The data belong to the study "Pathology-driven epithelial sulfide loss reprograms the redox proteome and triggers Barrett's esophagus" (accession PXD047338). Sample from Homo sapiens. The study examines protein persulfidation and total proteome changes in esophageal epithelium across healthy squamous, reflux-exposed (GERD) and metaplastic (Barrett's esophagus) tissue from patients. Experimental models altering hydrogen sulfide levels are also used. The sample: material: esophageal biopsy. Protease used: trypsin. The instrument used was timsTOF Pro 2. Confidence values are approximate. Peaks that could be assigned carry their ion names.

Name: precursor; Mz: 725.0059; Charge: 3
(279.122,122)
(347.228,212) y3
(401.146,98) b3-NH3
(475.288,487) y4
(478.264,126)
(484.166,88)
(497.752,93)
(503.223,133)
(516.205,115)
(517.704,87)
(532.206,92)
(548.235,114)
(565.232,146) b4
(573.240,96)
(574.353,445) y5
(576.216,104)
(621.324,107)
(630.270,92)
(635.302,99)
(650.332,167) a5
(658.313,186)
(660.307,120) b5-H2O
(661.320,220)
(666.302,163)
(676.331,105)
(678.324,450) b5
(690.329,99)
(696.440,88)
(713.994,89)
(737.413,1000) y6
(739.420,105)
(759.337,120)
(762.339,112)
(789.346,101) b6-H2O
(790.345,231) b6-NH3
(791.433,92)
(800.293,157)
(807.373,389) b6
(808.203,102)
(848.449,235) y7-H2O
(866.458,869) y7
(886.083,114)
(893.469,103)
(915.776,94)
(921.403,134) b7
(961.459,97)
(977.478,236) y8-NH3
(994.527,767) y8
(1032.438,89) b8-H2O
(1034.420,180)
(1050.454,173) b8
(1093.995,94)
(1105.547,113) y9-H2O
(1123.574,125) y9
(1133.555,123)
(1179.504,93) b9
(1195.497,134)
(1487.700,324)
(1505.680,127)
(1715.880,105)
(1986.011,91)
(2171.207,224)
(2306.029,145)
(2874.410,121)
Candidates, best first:
1) QAW(diox)FIENEEQEYVQTVK, 85%
2) something else, 15%
Chemical formula: C97H141N23O34 | Mass error: -2.4 ppm | Intensity explained: 56% | Bond coverage: 11 of 16 | Protein match: Annexin A1 (ANXA1, P04083) | Protein's organism: Homo sapiens | Measured neutral mass: 2171.996 Da | Order not shown by the fragments: Q1-F4, T15-K17